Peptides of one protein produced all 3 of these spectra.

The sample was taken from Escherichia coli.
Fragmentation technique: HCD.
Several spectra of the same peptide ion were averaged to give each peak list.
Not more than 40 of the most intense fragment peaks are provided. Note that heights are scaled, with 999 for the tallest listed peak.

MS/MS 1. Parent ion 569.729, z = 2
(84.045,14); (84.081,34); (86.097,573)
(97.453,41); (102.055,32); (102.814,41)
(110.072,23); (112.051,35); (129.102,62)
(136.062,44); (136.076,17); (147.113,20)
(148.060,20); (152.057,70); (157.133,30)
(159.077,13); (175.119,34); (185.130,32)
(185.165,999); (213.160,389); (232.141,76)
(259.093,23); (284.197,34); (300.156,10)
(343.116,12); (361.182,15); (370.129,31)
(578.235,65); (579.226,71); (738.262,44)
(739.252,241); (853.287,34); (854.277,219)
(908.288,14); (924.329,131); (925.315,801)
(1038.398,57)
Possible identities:
- VIADC(+58.01)GC(+58.01)EGR (0.99)
What each peak is: 84.045 = immonium E-H2O; 86.097 = immonium L/I; 102.055 = immonium E; 157.133 = int. IA-CO; 175.119 = y1; 185.130 = int. IA; 185.165 = a2; 213.160 = b2; 232.141 = y2; 284.197 = b3; 300.156 = int. IAD; 361.182 = y3; 908.288 = y8-H2O

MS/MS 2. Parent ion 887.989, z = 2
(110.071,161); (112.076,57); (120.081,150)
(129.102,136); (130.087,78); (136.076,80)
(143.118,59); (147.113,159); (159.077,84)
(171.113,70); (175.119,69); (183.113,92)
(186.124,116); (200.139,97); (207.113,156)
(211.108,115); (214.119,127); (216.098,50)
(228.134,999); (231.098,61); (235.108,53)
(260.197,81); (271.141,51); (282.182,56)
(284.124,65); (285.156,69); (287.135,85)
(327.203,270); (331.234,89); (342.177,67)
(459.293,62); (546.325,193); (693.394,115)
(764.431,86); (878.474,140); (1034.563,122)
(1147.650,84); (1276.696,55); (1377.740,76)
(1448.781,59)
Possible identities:
- INVATELK(+27.99)NAFSQALK (0.99)
What each peak is: 120.081 = immonium F; 129.102 = y1-H2O; 130.087 = y1-NH3; 143.118 = int. VA-CO; 147.113 = y1; 171.113 = int. VA; 186.124 = int. NV-CO; 200.139 = a2; 207.113 = int. FS-CO; 211.108 = b2-NH3; 214.119 = int. NV; 216.098 = int. SQ; 228.134 = b2; 231.098 = int. TE; 235.108 = int. FS; 260.197 = y2; 271.141 = int. K(+27.99)N; 285.156 = int. NVA; 287.135 = int. SQA; 327.203 = b3; 331.234 = y3; 342.177 = int. K(+27.99)NA; 459.293 = y4; 546.325 = y5; 693.394 = y6; 764.431 = y7; 878.474 = y8; 1034.563 = y9; 1147.650 = y10; 1276.696 = y11; 1377.740 = y12; 1448.781 = y13

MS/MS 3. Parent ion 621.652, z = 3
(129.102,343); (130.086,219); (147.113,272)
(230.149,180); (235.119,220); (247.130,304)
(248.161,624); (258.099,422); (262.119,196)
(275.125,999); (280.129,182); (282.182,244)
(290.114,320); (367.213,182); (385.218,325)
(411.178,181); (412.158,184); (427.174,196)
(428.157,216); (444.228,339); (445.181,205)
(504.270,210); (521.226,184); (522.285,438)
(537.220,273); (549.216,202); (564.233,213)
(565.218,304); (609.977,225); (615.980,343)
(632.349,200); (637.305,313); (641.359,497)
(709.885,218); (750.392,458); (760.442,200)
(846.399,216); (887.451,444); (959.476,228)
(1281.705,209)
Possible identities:
- Q(+15.99)YHHPLAIHLDHHTK (0.99)
What each peak is: 129.102 = y1-H2O; 130.086 = y1-NH3; 147.113 = y1; 230.149 = y2-H2O; 235.119 = int. HP; 247.130 = int. HH-CO; 248.161 = y2; 275.125 = int. HH; 280.129 = a2; 282.182 = int. PLA; 290.114 = b2-H2O; 367.213 = y3-H2O; 385.218 = y3; 427.174 = b3-H2O; 428.157 = b3-NH3; 444.228 = y7++; 445.181 = b3; 504.270 = y4-H2O; 522.285 = y4; 564.233 = b4-H2O; 565.218 = b4-NH3; 615.980 = parent-NH3+++; 632.349 = y11-H2O++; 637.305 = y5; 641.359 = y11++; 709.885 = y12++; 750.392 = y6; 846.399 = b7-NH3; 887.451 = y7; 959.476 = b8-NH3; 1281.705 = y11

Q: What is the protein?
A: D-tagatose-1,6-bisphosphate aldolase subunit GatY (gatY, P0C8J6).

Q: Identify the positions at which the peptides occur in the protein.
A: QYHHPLAIHLDHHTK (72-86), INVATELKNAFSQALK (229-244), VIADCGCEGR (274-283).

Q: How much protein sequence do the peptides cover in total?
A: Sequence coverage: 41/284 residues, 14%.